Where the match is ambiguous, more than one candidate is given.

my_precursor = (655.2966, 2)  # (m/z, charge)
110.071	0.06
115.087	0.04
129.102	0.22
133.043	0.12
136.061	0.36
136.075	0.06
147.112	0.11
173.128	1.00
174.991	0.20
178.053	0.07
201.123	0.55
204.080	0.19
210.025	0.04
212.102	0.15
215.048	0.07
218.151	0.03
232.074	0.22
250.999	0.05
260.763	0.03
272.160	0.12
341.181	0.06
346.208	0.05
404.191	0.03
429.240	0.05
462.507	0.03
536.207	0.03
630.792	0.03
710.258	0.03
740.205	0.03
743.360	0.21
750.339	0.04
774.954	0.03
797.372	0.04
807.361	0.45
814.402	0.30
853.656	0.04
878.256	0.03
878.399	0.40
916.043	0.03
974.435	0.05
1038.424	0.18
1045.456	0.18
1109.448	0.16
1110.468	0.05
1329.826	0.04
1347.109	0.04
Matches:
1. SIAC(cam)AGNE(me)M(ox)QAK [85%]
PTMs: carbamidomethylation on C4, methylation on E8 and oxidation on M9
Cleavages seen: 8 of 11
Source protein: Major vault protein alpha (mvpA, P34118)
Protein's organism: Dictyostelium discoideum
Measured neutral mass: 1308.579 Da
Explained peaks: 173.128 a2 | 201.123 b2 | 807.361 y7 | 878.399 y8 | 814.402 y8-CH4SO | 232.074 AC(cam) internal | 129.102 y1-H2O | 743.360 y7-CH4SO | 204.080 AC(cam)-CO internal | 1038.424 y9 | 272.160 b3 | 133.043 immonium C(cam) | 147.112 y1 | 974.435 y9-CH4SO | 346.208 y3 | 750.339 y6 | 404.191 y7^2+ | 218.151 y2

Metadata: Species listed for the study: Dictyostelium discoideum and Salmonella enterica subsp. enterica serovar Typhimurium str. 14028S. Recorded for this sample: fraction: gel slice 2. The proteins were cleaved with trypsin. The instrument in this experiment was Q Exactive; ions were fragmented by HCD.